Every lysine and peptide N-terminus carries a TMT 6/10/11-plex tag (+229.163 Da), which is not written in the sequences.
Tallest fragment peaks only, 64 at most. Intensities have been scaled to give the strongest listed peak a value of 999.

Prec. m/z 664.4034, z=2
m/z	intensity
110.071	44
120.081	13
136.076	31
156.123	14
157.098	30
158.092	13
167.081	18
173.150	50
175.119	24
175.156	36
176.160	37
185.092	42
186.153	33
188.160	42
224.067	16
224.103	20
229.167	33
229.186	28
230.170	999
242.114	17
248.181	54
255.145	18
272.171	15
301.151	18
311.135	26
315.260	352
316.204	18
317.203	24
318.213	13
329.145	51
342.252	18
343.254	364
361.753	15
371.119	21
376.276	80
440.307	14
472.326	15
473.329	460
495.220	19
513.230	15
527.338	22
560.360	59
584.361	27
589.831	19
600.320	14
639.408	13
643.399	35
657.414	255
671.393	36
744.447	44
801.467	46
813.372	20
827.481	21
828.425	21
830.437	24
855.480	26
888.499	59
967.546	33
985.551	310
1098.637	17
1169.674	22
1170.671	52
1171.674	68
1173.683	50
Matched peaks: cleaved tag (230.170); y2 (473.329); b1 (343.254); a1 (315.260); y8 (985.551); y4 (657.414); y1 (376.276); y3 (560.360); y7 (888.499); internal PSGS (329.145); y6 (801.467); y5 (744.447); internal PS (185.092); b5 (671.393); a5 (643.399); y8-H2O (967.546); internal PS-CO (157.098); b4 (584.361); b7 (855.480); b3 (527.338); a7 (827.481); internal PSG-H2O (224.103); internal PS-H2O (167.081); internal PSG (242.114); internal PSGSPS (513.230); b2 (440.307); y4-H2O (639.408)
Leading candidate: LPSGSPSPK
Match confidence: near certain, 99%
Modifications: only the fixed ones
Elemental formula: C54[13C]8H104N12[15N]2O17
Share of listed intensity explained: 78%
Bond coverage: 8 of 8
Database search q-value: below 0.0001
From protein: Ubiquitin carboxyl-terminal hydrolase 36 (USP36, Q9P275)
Species: Homo sapiens
Residues whose order the peaks leave open: none

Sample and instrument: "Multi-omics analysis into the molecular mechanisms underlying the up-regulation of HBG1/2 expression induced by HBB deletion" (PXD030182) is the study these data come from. The biological material was derived from Homo sapiens. The study asks how homozygous knockout of HBB in the human erythroid progenitor cell line HUDEP2 leads to up-regulation of HBG1/2 (fetal globin). Wild-type and HBB-knockout cells (three biological replicates each) were compared by ATAC-seq, RNA-seq, TMT-labelled proteomics and TiO2-enriched phosphoproteomics. Sample conditions: strain: HUDEP2; material: cells; mixed conditions: wild type and HBB knockout. Proteins were proteolysed with trypsin. Fragmentation was carried out by HCD, with LTQ Orbitrap as the instrument.